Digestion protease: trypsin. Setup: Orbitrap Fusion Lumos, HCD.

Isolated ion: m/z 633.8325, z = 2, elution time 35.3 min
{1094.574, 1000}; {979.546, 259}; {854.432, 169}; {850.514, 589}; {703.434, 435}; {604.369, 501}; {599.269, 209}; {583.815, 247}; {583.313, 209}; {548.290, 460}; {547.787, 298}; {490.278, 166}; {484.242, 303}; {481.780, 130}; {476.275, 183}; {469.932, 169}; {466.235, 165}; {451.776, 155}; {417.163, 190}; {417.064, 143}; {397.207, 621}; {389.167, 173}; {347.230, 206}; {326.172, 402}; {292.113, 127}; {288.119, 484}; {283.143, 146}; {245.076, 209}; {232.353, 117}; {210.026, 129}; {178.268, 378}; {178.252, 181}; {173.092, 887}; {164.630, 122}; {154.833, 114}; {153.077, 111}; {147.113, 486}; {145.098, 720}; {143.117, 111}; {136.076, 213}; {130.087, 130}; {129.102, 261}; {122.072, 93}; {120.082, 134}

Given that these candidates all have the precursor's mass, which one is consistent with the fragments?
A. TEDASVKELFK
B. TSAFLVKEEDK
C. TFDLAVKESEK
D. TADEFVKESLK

The answer is D, TADEFVKESLK.

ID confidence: 0.99
Matched peaks: imm(F) at 120.082, y1-H2O at 129.102, y1-NH3 at 130.087, a2 at 145.098, y1 at 147.113, b2 at 173.092, int(DE) at 245.076, b3 at 288.119, y3 at 347.230, a4 at 389.167, b4 at 417.163, y4 at 476.275, y8^2+ at 490.278, y9^2+ at 547.787, y10^2+ at 583.313, y10^2+ M+1 at 583.815, y5 at 604.369, y6 at 703.434, y7 at 850.514, y8 at 979.546, y9 at 1094.574